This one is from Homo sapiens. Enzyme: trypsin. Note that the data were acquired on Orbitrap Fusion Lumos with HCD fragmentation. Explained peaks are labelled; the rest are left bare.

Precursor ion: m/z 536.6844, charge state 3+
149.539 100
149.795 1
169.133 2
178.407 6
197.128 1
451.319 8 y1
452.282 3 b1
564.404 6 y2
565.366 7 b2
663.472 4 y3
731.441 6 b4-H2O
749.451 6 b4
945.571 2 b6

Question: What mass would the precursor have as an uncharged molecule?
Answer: A neutral mass of 1607.031 Da follows from (m/z − 1.00728) × 3.

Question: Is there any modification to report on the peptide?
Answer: Yes, a TMTpro tag on the N-terminus and a TMTpro tag on K9.

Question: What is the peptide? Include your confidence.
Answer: [+304.2071]-FLPSPVVIK[+304.2071]
Conf.: 99%
Also possible: none close